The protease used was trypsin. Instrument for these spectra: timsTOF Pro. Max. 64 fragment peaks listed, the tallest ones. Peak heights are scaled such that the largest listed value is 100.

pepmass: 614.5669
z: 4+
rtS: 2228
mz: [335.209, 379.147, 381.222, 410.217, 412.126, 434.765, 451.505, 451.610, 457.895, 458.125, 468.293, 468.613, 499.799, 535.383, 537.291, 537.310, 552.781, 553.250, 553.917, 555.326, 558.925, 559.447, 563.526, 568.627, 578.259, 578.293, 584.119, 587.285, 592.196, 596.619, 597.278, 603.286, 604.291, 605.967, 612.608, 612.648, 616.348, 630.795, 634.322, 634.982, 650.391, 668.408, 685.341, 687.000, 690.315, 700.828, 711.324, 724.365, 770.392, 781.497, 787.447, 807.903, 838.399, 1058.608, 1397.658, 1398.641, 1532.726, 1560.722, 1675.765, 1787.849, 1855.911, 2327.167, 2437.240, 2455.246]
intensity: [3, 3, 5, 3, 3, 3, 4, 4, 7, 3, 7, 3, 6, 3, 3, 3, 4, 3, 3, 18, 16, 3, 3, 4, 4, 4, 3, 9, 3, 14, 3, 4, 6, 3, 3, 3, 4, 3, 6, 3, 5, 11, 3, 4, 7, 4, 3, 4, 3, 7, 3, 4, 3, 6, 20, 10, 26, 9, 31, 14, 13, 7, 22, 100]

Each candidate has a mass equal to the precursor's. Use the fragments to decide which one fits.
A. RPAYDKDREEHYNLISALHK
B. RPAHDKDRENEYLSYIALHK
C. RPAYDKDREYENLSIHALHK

RPAYDKDREEHYNLISALHK, option A. Tally of matched b and y ions: 16 for A, 3 for B and 5 for C.

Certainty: 0.99
What each peak is: 468.293 is y_4, 537.291 is y_13+++, 537.310 is y_5-H2O, 555.326 is y_5, 558.925 is b_13+++, 596.619 is b_14+++, 603.286 is b_5, 630.795 is b_10++, 634.322 is b_15+++, 650.391 is y_6-H2O, 668.408 is y_6, 687.000 is b_17+++, 690.315 is b_11-H2O++, 770.392 is b_19+++, 781.497 is y_7, 1058.608 is y_9, 1397.658 is b_11, 1532.726 is a_12, 1560.722 is b_12, 1787.849 is b_14, 2455.246 is parent